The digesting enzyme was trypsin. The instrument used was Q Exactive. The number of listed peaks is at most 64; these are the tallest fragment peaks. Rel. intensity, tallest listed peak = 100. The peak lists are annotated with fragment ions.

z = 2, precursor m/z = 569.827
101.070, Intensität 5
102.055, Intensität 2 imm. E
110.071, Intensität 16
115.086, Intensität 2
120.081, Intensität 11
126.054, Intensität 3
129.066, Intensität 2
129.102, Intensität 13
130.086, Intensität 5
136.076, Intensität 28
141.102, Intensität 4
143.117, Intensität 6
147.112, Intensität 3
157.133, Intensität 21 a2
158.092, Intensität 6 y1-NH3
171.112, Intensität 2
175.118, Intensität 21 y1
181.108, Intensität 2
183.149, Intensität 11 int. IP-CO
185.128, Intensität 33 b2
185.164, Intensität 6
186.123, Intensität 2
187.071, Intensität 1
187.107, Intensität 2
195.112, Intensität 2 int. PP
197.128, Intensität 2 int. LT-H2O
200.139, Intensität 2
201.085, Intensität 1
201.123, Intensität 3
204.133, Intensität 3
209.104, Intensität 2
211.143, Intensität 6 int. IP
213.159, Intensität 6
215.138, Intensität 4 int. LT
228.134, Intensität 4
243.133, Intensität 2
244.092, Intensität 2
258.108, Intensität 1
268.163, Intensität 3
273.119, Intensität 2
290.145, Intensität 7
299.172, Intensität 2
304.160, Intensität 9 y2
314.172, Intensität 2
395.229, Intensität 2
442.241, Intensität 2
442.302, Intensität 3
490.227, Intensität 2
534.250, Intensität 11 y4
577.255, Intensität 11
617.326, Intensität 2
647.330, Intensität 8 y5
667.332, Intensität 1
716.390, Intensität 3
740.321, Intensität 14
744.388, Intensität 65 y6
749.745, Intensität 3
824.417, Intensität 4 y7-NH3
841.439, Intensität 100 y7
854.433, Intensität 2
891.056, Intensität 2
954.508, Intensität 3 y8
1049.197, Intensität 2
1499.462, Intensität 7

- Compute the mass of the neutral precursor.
  Subtract 1.00728 from the m/z and multiply the result by 2: 1137.639 Da.

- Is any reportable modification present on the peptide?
  No, none to report.

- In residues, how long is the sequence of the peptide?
  A total of 10 residues.

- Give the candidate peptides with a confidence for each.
    IAIPPLTEER (prob. 0.99)